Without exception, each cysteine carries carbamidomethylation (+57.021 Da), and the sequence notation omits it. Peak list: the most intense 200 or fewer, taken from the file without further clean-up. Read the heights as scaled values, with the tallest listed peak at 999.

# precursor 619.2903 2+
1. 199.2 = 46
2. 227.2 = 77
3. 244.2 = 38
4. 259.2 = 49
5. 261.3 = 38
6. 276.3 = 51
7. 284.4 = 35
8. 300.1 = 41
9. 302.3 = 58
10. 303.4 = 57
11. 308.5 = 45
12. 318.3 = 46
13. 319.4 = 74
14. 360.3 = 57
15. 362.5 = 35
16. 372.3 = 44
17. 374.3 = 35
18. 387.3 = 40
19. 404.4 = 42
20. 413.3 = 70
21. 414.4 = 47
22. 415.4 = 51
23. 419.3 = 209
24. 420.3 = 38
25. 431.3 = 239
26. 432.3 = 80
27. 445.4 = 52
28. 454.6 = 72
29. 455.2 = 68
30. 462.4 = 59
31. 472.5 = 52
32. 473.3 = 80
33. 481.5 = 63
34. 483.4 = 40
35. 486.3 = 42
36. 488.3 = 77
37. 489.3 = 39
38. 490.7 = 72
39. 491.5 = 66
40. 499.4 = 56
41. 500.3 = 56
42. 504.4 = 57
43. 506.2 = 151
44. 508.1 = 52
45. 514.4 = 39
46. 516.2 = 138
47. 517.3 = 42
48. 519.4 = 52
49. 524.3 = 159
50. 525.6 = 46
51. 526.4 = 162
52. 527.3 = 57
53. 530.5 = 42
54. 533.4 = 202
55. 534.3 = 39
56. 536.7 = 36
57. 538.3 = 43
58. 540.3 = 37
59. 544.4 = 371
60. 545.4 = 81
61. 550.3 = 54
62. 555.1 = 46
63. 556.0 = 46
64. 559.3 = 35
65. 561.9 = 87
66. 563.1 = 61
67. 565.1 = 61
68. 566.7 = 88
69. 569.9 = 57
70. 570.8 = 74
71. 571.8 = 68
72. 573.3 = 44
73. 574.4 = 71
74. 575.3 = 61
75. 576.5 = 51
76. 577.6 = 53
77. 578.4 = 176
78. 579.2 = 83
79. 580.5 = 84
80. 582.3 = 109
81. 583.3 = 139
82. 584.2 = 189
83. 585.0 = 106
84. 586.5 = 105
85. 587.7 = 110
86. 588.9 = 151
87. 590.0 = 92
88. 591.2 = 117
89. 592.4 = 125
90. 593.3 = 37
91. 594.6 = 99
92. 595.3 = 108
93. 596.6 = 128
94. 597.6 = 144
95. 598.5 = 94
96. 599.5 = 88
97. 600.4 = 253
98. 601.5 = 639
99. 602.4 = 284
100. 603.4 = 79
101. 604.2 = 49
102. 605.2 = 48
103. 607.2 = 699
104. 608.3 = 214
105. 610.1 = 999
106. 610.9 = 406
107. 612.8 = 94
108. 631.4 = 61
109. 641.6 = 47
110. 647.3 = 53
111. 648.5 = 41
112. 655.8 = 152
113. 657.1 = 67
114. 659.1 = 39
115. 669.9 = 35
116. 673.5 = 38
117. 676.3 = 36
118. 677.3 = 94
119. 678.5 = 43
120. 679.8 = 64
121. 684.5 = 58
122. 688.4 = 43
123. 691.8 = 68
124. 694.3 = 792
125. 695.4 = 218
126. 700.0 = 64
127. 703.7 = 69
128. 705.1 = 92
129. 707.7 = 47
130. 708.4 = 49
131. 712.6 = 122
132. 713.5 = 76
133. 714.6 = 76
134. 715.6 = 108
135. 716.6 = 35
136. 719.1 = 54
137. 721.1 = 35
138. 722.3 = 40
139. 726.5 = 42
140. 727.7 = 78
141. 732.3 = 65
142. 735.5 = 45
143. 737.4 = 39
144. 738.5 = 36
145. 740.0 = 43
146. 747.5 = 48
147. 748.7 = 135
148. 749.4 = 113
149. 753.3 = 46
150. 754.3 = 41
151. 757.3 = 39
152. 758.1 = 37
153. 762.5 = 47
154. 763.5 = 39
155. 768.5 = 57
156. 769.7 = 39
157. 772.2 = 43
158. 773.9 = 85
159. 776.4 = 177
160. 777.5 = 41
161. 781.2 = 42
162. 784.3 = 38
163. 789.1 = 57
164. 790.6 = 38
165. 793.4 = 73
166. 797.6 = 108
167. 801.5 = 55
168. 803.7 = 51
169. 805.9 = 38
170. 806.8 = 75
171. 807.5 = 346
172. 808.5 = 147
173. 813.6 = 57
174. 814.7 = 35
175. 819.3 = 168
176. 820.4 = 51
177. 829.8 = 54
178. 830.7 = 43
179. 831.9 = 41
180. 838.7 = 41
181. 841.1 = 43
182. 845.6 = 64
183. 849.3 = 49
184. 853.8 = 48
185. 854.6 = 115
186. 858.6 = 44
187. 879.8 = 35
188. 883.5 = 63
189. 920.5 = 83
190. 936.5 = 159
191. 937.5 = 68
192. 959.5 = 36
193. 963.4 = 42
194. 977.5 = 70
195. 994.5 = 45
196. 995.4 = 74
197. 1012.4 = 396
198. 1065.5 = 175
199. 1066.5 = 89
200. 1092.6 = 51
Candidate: TAEEISGMTGNK
Chance of being right: 0.99
Modified residues: none | Monoisotopic mass: 1236.5656 Da | Precursor error: +0.3 ppm | Matched intensity: 33% | Measured neutral mass: 1236.566 Da
Annotated peaks: 261.3 -> y2, 318.3 -> y3, 419.3 -> y4, 420.3 -> y4+i, 431.3 -> b4, 432.3 -> b4+i, 516.2 -> a5, 526.4 -> b5-18, 527.3 -> b5-18+i, 533.4 -> y10^2 or y5-17, 544.4 -> b5, 545.4 -> b5+i, 550.3 -> y5, 607.2 -> y6, 608.3 -> y6+i, 610.1 -> precursor-18^2, 631.4 -> b6, 677.3 -> y7-17, 678.5 -> y7-17+i, 688.4 -> b7, 694.3 -> y7, 695.4 -> y7+i, 807.5 -> y8, 808.5 -> y8+i, 819.3 -> b8, 820.4 -> b8+i, 920.5 -> b9, 936.5 -> y9, 937.5 -> y9+i, 977.5 -> b10, 1065.5 -> y10, 1066.5 -> y10+i

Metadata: Organism: Magallana gigas. Experimental condition: material: gill mitochondria; extract: phosphoprotein-enriched mitochondrial proteins. Protein digestion was performed with trypsin. Expect fragment mass errors of up to 0.5 m/z.